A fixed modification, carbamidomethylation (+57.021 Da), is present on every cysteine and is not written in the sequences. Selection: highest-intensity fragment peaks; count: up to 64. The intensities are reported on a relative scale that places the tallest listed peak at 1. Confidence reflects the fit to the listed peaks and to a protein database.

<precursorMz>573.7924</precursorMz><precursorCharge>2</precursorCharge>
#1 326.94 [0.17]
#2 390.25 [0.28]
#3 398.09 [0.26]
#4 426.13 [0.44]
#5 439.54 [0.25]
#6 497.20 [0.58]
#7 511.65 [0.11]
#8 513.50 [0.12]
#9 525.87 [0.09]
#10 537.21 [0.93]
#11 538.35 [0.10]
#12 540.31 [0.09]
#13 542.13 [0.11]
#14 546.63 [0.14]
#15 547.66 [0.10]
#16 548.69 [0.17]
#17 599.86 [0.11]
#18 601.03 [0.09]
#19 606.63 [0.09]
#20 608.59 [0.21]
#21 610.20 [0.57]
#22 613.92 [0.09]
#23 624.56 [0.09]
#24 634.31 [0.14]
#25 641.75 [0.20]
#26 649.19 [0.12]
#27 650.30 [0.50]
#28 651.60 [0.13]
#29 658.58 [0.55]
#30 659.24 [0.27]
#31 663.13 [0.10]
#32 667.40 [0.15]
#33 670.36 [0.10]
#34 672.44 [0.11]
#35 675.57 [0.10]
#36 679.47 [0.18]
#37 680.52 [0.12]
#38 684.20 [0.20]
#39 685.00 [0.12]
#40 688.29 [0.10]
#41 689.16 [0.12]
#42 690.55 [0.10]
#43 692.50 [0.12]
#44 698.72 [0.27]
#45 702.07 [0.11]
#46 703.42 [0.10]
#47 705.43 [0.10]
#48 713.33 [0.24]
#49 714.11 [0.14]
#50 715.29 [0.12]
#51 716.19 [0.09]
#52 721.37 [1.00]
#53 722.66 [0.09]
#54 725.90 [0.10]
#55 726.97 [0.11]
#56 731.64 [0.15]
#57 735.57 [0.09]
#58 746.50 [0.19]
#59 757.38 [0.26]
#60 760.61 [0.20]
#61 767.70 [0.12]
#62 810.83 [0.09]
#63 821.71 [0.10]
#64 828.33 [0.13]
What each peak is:
* 390.25 = y4
* 537.21 = y5 +F
* 650.30 = y6 +L
* 721.37 = y7 +A
* 426.13 = b4
* 497.20 = b5 +A
* 610.20 = b6 +L
* 757.38 = b7 +F
* 828.33 = b8 +A
* 538.35 = y5 13C
What it could be:
* (-17.03)-QTNVALFADGK - firm
Modified residues: cyclisation to pyroglutamate on the N-terminus; Calculated mass: 1145.5717 Da; Error: -1.3 ppm; Share of listed intensity explained: 38%; Cleavages seen: 5 of 10; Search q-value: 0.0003; Observed mass: 1145.570 Da; Order not fixed by the main ion series: Q1-V4, D9-K11

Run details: Species listed for the study: Mus musculus and Rattus norvegicus. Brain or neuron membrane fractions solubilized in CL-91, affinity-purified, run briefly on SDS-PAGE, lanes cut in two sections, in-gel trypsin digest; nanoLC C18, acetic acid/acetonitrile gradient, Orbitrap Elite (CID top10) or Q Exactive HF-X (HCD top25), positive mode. Experimental condition: material: brain membrane fraction; treatment: affinity purification with anti-TAFA2; method: Orbitrap Elite, CID top10. Cleavage enzyme: trypsin. Precursor fragmentation: CID. Fragments were measured at unit resolution, so match them within 0.5 m/z.